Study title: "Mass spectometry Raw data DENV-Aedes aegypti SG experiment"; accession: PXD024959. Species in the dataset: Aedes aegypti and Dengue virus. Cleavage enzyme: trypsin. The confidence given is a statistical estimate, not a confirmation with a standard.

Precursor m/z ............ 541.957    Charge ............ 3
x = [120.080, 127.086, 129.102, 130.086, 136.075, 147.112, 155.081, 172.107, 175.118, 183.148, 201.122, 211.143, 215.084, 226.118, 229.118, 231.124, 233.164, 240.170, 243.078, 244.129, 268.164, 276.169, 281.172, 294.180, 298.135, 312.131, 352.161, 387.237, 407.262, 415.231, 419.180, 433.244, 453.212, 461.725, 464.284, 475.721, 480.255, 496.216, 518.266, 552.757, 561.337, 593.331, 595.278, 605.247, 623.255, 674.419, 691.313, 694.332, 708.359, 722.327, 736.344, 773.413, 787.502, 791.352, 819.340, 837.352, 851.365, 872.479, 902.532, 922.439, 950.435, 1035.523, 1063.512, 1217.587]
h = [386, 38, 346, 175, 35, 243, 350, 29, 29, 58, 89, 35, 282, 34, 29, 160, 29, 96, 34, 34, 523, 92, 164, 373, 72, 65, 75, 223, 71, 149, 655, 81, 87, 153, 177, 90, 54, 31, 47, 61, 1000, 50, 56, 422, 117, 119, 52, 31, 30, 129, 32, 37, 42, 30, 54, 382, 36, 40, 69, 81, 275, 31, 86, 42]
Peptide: C[Pyro-carbamidomethyl]VDKHVDLLPGLFK
Assignment confidence: 75%
Precursor neutral mass: 1622.849 Da
Matched peaks:
- Imm-F, 120.080
- int PG-28, 127.086
- y(1)-18, 129.102
- y(1)-17, 130.086
- y(1), 147.112
- int PG, 155.081
- int LP-28, 183.148
- int DL-28, 201.122
- int LP, 211.143
- a(2), 215.084
- int DL, 229.118
- b(2), 243.078
- int DK, 244.129
- int LPG, 268.164
- y(2)-18, 276.169
- y(5)^2, 281.172
- y(2), 294.180
- b(5)^2, 312.131
- int HVD, 352.161
- y(3), 407.262
- int PGLF, 415.231
- b(7)^2, 419.180
- y(4), 464.284
- b(8)^2, 475.721
- int VDKH, 480.255
- y(5), 561.337
- b(5)-18, 605.247
- b(5), 623.255
- y(6), 674.419
- a(6), 694.332
- b(6), 722.327
- y(7), 787.502
- b(7)-18, 819.340
- b(7), 837.352
- y(8), 902.532
- a(8), 922.439
- b(8), 950.435
- a(9), 1035.523
- b(9), 1063.512
- b(11), 1217.587